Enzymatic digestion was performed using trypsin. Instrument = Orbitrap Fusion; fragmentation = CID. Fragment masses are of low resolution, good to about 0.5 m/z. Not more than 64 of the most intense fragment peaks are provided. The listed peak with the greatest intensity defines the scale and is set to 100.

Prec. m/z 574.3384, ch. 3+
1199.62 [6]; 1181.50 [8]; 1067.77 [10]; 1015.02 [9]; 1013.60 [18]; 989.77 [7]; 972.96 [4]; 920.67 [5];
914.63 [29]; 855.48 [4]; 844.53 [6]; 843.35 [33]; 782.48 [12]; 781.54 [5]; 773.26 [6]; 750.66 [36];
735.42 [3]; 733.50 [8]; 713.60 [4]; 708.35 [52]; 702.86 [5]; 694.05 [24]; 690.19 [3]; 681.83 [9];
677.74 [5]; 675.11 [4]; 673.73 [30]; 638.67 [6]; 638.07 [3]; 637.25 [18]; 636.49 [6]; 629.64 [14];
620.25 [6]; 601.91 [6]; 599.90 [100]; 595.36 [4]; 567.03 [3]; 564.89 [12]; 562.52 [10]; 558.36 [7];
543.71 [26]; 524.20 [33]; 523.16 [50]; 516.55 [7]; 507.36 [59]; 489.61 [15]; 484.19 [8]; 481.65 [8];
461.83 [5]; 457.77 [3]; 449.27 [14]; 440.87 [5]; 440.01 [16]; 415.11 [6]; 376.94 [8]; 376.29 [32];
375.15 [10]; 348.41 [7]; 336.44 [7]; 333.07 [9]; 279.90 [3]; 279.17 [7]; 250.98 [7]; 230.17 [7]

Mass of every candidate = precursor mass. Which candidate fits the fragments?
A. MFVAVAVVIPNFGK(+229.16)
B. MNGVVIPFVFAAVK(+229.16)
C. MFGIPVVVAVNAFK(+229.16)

The answer is C. Ion matches (b and y): 5 for A, 1 for B and 12 for C.

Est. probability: 0.99
What each peak is:
279.17 b2
376.29 y1
440.01 y6++
449.27 b4
457.77 b9++
489.61 y7++
507.36 b10++
523.16 y2
599.90 b12++
637.25 y10++
673.73 b13++
708.35 y4
843.35 b8
844.53 b8 isotope
914.63 b9
1013.60 b10